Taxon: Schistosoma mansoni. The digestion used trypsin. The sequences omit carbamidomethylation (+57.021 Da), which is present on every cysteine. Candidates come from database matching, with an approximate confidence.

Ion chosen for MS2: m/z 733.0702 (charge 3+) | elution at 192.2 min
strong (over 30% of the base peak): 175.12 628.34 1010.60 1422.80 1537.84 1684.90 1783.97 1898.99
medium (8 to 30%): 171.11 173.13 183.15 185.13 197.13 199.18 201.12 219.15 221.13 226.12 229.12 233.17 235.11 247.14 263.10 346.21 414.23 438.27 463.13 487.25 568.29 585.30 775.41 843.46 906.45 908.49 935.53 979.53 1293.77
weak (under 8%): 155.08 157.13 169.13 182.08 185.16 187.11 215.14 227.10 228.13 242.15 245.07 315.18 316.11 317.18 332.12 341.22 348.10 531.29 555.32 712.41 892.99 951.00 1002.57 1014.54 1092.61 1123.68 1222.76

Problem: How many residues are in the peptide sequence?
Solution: 20 residues in total.

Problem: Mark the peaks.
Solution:
m/z 1684.90: y15
m/z 1898.99: y17
m/z 175.12: y1
m/z 1783.97: y16
m/z 1422.80: y13
m/z 1537.84: y14
m/z 585.30: y5
m/z 1293.77: y12
m/z 247.14: internal VF
m/z 414.23: b4
m/z 979.53: y9-NH3
m/z 235.11: internal FD-CO
m/z 263.10: internal FD
m/z 219.15: internal VF-CO
m/z 171.11: b2
m/z 908.49: y8-NH3
m/z 185.13: internal AI
m/z 316.11: internal DEA
m/z 1092.61: y10-NH3
m/z 157.13: internal AI-CO
m/z 555.32: y10²⁺
m/z 245.07: internal DE

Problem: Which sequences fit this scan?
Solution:
1. GLKDVFDEAILAALRPPTDR: near certain

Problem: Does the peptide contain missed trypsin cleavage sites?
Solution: The count is 1, after K3.